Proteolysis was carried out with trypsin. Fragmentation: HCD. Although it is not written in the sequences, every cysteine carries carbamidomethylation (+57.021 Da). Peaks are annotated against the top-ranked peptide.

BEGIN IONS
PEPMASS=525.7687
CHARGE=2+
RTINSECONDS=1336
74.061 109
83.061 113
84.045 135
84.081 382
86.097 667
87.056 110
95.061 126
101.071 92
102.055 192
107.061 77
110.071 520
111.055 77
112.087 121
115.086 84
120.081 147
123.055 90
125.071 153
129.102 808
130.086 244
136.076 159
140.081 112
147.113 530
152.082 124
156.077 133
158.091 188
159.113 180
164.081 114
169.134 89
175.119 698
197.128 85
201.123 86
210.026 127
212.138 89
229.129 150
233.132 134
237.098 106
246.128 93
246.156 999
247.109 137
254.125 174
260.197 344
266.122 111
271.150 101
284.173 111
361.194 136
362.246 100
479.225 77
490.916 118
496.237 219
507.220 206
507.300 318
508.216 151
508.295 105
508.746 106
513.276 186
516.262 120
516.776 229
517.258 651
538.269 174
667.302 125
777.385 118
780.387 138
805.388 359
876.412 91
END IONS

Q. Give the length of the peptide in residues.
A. Residues: 8.

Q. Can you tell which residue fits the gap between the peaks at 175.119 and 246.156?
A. It works out to 71.037, which fits alanine (A) (residue mass 71.037).

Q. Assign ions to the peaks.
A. 175.119 -> y1 +R; 246.156 -> y2 +A; 667.302 -> y5 +EYE; 780.387 -> y6 +L; 271.150 -> b2 +NR; 513.276 -> b4 +LE; 805.388 -> b6 +YE; 876.412 -> b7 +A; 158.091 -> y1-17; 229.129 -> y2-17; 254.125 -> b2-17; 87.056 -> a1; 777.385 -> a6; 517.258 -> precursor-17^2; 84.045 -> imm E-18; 86.097 -> imm L/I; 102.055 -> imm E; 112.087 -> imm R-17; 136.076 -> imm Y

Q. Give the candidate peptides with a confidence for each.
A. NRLEYEAR
Probability correct: 0.99

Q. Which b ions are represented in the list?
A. b2, b4, b6 and b7.

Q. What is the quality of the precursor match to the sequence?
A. Calculated m/z: 525.7700; error: -2.4 ppm.

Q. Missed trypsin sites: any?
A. 1; cleavage was missed after R2.